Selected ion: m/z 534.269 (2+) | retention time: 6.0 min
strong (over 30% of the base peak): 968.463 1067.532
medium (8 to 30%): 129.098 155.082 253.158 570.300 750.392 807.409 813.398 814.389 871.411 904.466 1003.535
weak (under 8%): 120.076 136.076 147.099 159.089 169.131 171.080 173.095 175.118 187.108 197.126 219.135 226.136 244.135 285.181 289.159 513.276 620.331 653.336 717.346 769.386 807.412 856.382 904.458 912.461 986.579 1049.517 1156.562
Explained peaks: 155.082 -> PG internal, 169.131 -> a2, 175.118 -> y1, 197.126 -> b2, 513.276 -> y5, 570.300 -> y6, 653.336 -> y7-CH4SO, 717.346 -> y7, 750.392 -> y8-CH4SO, 807.412 -> y9-CH4SO, 814.389 -> y8, 871.411 -> y9, 904.466 -> y10-CH4SO, 968.463 -> y10, 1067.532 -> prec
Best hit: VPGPM[Oxidation]GPSGPR (98%)
Monoisotopic mass: 1066.5230 Da
Bonds covered: 7 of 10
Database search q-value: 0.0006
Neutral mass: 1066.523 Da
Order taken from the database: P7-P10

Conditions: Proteolysis: trypsin.